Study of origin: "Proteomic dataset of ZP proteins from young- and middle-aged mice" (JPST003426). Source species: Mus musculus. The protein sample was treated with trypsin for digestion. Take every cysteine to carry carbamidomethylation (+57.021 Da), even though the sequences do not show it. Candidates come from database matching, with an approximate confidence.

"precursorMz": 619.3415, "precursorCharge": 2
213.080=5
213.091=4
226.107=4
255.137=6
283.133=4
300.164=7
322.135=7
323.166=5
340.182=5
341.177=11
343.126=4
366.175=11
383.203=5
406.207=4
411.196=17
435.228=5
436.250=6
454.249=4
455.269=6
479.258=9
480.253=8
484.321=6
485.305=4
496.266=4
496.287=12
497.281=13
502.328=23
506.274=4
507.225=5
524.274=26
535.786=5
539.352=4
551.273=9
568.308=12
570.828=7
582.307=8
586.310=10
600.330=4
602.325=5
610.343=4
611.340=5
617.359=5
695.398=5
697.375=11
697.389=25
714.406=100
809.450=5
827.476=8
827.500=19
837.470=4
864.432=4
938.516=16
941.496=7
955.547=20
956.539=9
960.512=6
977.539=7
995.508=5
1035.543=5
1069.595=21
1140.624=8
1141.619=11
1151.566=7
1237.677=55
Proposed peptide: PANQIPDKLNK
ID confidence: 99%
PTMs: none
Matched intensity: 63%
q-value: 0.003
Protein: Zona pellucida sperm-binding protein 3 (Zp3, P10761)
Protein positions: 289-299
Specificity: one end was not made by the enzyme
Ion assignments: 283.133 -> b3, 341.177 -> internal PDK, 383.203 -> a4, 411.196 -> b4, 484.321 -> y4-H2O, 485.305 -> y4-NH3, 496.287 -> a5, 502.328 -> y4, 506.274 -> b5-H2O, 524.274 -> b5, 568.308 -> internal PDKLN, 570.828 -> y10^2+, 600.330 -> y5-NH3, 610.343 -> precursor-H2O^2+, 617.359 -> y5, 697.389 -> y6-NH3, 714.406 -> y6, 827.500 -> y7, 938.516 -> y8-NH3, 955.547 -> y8, 960.512 -> b9-NH3, 977.539 -> b9, 1069.595 -> y9, 1140.624 -> y10, 1237.677 -> precursor